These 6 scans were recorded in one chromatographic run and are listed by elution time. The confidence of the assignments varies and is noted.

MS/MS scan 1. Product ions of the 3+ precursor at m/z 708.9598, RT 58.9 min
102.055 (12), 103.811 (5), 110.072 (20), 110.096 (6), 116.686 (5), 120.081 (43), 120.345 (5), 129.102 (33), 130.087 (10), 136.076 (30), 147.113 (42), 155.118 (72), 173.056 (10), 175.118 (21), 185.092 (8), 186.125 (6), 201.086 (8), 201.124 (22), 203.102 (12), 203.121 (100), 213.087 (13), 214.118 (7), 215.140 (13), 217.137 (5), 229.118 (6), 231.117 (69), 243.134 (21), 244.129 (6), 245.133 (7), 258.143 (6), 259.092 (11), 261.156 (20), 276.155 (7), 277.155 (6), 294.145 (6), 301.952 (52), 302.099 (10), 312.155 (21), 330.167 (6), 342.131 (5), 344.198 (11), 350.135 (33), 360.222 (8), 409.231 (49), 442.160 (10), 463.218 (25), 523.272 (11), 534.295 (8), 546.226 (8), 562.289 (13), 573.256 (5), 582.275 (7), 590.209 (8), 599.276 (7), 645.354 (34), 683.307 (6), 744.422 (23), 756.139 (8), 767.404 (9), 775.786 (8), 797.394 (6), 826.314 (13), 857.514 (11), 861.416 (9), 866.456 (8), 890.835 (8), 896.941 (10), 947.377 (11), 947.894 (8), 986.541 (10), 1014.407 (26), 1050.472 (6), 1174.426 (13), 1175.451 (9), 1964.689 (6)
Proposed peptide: VMLETNDFC(cam)SDEC(cam)NPHR at M+1
P(correct): 99%
Alternatives: n/a
Ions assigned: 102.055 E immonium | 110.072 H immonium | 120.081 F immonium | 175.118 y1 | 203.121 a2 | 231.117 b2 | 344.198 b3 | 409.231 y3 | 523.272 y4 | 683.307 y5 | 775.786 y12^2 | 826.314 y13^2 | 890.835 y14^2 | 947.377 y15^2 | 1014.407 y8 | 1174.426 y9

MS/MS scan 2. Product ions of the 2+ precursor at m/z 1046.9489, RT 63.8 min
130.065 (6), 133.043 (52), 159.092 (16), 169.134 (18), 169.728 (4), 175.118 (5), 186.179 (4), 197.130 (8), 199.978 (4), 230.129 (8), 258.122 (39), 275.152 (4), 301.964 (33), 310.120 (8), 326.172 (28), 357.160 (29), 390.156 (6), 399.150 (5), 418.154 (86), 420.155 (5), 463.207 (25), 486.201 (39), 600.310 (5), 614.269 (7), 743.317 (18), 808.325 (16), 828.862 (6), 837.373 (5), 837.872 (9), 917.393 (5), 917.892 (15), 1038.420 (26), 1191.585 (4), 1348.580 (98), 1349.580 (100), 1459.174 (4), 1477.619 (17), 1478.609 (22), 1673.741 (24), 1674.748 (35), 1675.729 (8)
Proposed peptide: WAC(cam)PVEPNVTETEDQC(cam)R at M+2
P(correct): 99%
Alternatives: n/a
Ions assigned: 133.043 C(cam) immonium | 159.092 W immonium | 169.134 int. PV-CO | 175.118 y1 | 197.130 int. PV | 230.129 a2 | 258.122 b2 | 326.172 int. PVE | 357.160 int. C(cam)PV | 390.156 a3 | 418.154 b3 | 463.207 y3 | 486.201 int. C(cam)PVE | 614.269 b5 | 743.317 b6 | 808.325 y6 | 828.862 y14-NH3^2 | 837.373 y14^2 | 837.872 y14^2 M+1 | 917.393 y15^2 | 917.892 y15^2 M+1 | 1038.420 y8 | 1348.580 y11 | 1349.580 y11 M+1 | 1477.619 y12 | 1673.741 y14 | 1674.748 y14 M+1

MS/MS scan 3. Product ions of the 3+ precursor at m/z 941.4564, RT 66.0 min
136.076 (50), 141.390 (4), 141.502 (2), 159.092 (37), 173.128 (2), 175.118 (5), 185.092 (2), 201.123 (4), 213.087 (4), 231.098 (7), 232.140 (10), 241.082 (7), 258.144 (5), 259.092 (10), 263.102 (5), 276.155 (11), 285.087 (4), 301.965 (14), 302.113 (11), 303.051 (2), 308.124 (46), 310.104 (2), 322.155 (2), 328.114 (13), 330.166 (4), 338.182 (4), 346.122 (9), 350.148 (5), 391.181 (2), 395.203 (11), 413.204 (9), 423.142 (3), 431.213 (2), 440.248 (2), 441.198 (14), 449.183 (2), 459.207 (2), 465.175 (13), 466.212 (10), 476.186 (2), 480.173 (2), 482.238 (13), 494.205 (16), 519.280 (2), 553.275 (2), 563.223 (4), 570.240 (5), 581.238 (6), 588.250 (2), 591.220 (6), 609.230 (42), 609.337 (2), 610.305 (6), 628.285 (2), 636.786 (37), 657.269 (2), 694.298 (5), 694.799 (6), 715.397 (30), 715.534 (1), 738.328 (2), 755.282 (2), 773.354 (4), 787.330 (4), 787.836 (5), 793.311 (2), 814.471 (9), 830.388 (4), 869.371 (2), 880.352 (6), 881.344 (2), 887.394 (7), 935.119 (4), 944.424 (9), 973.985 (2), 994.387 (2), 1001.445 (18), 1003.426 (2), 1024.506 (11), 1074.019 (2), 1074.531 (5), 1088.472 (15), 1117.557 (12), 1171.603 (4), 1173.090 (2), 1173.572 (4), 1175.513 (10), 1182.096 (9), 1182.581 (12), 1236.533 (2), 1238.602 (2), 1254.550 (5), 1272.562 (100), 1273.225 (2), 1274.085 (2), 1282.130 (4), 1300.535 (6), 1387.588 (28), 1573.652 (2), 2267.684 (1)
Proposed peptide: EESIESVTNSTSKEEDEIVPVKDEK at M+1
P(correct): 99%
Alternatives: n/a
Ions assigned: 231.098 a2 | 241.082 b2-H2O | 258.144 y2-H2O | 259.092 b2 | 276.155 y2 | 328.114 b3-H2O | 330.166 int. ESI | 346.122 b3 | 391.181 y3 | 431.213 a4 | 440.248 int. PVKD | 441.198 b4-H2O | 459.207 b4 | 519.280 y4 | 570.240 b5-H2O | 588.250 b5 | 657.269 b6-H2O | 715.397 y6 | 814.471 y7 | 935.119 p-H2O^3 | 973.985 y17^2 | 1024.506 y18^2 | 1074.019 y19^2 | 1117.557 y20^2 | 1171.603 y10 | 1173.090 y21-H2O^2 | 1173.572 y21-NH3^2 | 1182.096 y21^2 | 1238.602 y22^2 | 1282.130 y23^2

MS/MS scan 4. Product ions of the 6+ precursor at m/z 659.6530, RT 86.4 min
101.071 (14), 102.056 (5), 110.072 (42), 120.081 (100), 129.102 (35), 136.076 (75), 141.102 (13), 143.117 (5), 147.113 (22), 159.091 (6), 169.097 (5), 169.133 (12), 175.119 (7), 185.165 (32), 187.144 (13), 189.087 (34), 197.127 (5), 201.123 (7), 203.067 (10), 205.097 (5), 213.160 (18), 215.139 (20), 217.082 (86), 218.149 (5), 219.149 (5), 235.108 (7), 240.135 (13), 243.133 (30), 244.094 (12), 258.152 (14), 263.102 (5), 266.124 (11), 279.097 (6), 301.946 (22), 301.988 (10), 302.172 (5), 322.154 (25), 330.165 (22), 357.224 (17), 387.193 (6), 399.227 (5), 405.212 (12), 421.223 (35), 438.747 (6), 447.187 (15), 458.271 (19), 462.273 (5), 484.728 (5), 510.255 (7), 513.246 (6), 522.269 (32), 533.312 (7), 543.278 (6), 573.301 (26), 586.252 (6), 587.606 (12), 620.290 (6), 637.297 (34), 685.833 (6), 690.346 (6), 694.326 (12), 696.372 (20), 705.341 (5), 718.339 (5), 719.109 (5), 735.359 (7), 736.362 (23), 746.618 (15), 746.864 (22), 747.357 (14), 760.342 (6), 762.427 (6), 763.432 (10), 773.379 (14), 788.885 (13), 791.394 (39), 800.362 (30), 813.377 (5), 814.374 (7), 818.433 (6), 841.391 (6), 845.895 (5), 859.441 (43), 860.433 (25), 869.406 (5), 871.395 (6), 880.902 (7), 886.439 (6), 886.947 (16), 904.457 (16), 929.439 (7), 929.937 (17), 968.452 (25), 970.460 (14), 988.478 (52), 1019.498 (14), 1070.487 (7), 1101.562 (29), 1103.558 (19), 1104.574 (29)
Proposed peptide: FGLKEDTIDFIGHAVALHC(cam)NDNHLHQPAYDTVM(ox)R at M+2
P(correct): 80%
Alternatives: FGLKEDTIDFIGHAVALHC(cam)NDN(deam)HLHQPAYDTVM(ox)R at M+1 5%
Deamidation and a 13C precursor both add about 1 Da.
Ions assigned, assuming the first: 101.071 Q immonium | 102.056 E immonium | 110.072 H immonium | 120.081 F immonium | 136.076 Y immonium | 175.119 y1 | 205.097 b2 | 266.124 int. GHA | 322.154 y2 | 330.165 int. DTI | 357.224 y3-CH4SO | 387.193 b7-H2O^2 | 421.223 y3 | 447.187 int. PAYD | 458.271 y4-CH4SO | 484.728 y8^2 | 510.255 b9^2 | 522.269 y4 | 573.301 y5-CH4SO | 637.297 y5 | 690.346 b6 | 736.362 y6-CH4SO | 773.379 b7-H2O | 791.394 b7 | 800.362 y6 | 871.395 y7 | 904.457 y8-CH4SO | 968.452 y8 | 988.478 p^4 | 1019.498 b9

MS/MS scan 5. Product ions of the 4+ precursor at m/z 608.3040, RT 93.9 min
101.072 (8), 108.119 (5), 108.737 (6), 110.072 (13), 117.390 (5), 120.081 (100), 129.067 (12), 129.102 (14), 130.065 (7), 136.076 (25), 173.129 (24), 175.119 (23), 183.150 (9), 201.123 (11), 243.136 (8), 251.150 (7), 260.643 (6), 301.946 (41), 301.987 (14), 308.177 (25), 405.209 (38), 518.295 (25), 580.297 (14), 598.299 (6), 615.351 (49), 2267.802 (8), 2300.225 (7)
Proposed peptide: GADILHDPWFNKDTGFPLTER at M+1
P(correct): 90%
Alternatives: n/a
Ions assigned: 101.072 a2 | 110.072 H immonium | 120.081 F immonium | 129.067 b2 | 175.119 y1 | 251.150 int. LH | 308.177 y5^2 | 405.209 y3 | 518.295 y4 | 615.351 y5

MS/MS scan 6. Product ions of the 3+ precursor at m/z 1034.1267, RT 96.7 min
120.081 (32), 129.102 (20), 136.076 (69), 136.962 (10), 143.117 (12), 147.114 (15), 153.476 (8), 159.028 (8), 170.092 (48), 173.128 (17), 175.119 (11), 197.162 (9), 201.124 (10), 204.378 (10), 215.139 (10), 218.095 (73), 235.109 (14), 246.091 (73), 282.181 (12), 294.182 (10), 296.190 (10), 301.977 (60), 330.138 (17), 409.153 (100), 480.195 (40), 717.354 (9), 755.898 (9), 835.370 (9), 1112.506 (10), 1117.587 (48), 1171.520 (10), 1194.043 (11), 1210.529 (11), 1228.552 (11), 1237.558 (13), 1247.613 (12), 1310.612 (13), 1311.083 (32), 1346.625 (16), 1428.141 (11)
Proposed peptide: NMYAFSTTTYTGFQ(deam)C(cam)TIDEETSEKFK
P(correct): 85%
Alternatives: NMYAFSTTTYTGFQC(cam)TIDEETSEKFK at M+1 5%
Deamidation and a 13C precursor both add about 1 Da.
Ions assigned, assuming the first: 120.081 F immonium | 129.102 y1-H2O | 136.076 Y immonium | 147.114 y1 | 215.139 int. TI | 218.095 a2 | 235.109 int. YA | 246.091 b2 | 294.182 y2 | 409.153 b3 | 480.195 b4 | 1112.506 y9 | 1194.043 y20^2 | 1228.552 y21-H2O^2 | 1237.558 y21^2 | 1311.083 y22^2 | 1346.625 y23^2 | 1428.141 y24^2

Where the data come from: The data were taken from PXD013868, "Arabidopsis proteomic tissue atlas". The analysed material came from Arabidopsis thaliana. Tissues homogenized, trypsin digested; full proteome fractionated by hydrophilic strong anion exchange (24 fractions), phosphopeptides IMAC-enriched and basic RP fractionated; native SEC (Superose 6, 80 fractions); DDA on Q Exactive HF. The sample: strain: Columbia-0; genotype: wild type. Protein digestion was performed with trypsin. The spectra come from Q Exactive HF, and fragmentation was by HCD.